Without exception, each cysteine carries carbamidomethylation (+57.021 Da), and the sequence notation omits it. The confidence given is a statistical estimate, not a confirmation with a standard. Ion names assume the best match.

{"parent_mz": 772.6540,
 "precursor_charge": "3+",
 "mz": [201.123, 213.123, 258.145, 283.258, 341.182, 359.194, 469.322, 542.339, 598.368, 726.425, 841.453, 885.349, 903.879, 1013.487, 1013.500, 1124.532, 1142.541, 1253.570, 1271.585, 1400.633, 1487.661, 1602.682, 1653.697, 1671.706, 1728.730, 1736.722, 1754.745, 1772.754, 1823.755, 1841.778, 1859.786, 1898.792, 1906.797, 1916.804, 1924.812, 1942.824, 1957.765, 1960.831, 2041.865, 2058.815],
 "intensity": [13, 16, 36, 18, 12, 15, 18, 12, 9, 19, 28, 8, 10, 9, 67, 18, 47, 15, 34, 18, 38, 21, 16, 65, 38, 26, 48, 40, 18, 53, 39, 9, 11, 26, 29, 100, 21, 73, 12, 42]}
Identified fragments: 283.26 y2, 469.32 y4, 598.37 y5, 726.43 y6, 841.45 y7, 1013.50 y9, 1142.54 y10, 1271.59 y11, 1400.63 y12, 1487.66 y13, 1602.68 y14, 885.35 y15^2, 1957.77 y17, 2058.82 y18, 258.15 b3, 359.19 b4, 1124.53 y10-H2O, 1253.57 y11-H2O, 1671.71 y15-H3PO4, 1772.75 y16-H3PO4, 1859.79 y17-H3PO4, 1960.83 y18-H3PO4, 341.18 b4-H2O, 201.12 internal-VT
Candidate: TGVTSTS(ph)DSEEEGDDQEGEK(+4)K(+4) (prob. 70%); else TGVTST(ph)SDSEEEGDDQEGEK(+4)K(+4) (prob. 10%); else TGVTS(ph)TSDSEEEGDDQEGEK(+4)K(+4) (prob. 10%); else TGVTSTSDS(ph)EEEGDDQEGEK(+4)K(+4) (prob. 5%)
Species: Homo sapiens
Precursor neutral mass: 2314.940 Da

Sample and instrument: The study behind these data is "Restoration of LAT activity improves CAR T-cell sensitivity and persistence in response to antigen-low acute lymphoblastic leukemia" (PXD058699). The analysed material came from Homo sapiens. Enzyme used for proteolysis: trypsin. Source instrument: Q Exactive HF-X. These are deconvoluted peaks, so an ion of higher charge, the precursor included, can appear at its 1+ m/z.